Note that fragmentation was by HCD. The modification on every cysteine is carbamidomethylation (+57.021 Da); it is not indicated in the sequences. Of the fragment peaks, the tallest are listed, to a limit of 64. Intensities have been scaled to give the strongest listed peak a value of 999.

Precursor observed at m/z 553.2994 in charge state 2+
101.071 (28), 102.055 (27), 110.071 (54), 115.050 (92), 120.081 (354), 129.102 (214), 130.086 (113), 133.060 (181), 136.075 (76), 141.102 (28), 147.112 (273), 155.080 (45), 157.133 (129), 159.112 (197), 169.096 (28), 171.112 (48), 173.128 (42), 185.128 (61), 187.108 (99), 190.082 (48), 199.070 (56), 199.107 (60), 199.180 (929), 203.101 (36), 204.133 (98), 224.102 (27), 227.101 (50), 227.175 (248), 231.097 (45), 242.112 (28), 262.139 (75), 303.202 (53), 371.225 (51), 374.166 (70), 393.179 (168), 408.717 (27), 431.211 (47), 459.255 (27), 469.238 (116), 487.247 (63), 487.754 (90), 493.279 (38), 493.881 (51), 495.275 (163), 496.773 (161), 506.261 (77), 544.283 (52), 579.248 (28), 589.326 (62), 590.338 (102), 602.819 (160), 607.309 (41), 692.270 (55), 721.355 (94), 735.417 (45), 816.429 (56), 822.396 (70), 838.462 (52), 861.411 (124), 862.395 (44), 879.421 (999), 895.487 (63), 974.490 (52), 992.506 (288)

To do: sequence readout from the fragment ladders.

Since the precursor at m/z 553.2994 has charge 2+, its neutral mass is 1104.584 Da.

Start at 19.018 (water plus a proton) and follow the y series from the C-terminus:
y1 147.112: +128.094 = K
y2 262.139: +115.027 = D
y3 393.179: +131.040 = M
y4 506.261: +113.082 = L/I
y5 607.309: +101.048 = T
y6 721.355: +114.046 = N
y7 822.396: +101.041 = T
y8 879.421: +57.025 = G
y9 992.506: +113.085 = L/I
Step from the final y ion to the whole peptide (MH+): 113.09 = L/I

Calculated mass 1104.585 Da; matched peptide ILGTNTIMDK. The masses do not tell L from I, so that choice is not read from the ladders.

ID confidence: very high, 99%
Peak identities: 147.11 [y1]; 262.14 [y2]; 393.18 [y3]; 506.26 [y4]; 607.31 [y5]; 721.36 [y6]; 822.40 [y7]; 879.42 [y8]; 992.51 [y9]; 227.18 [b2]; 129.10 [y1-H2O]; 130.09 [y1-NH3]; 861.41 [y8-H2O]; 862.40 [y8-NH3]; 431.21 [y8-H2O^2]; 974.49 [y9-H2O]; 487.75 [y9-H2O^2]; 199.18 [a2]; 171.11 [internal LG]; 374.17 [internal GTNT]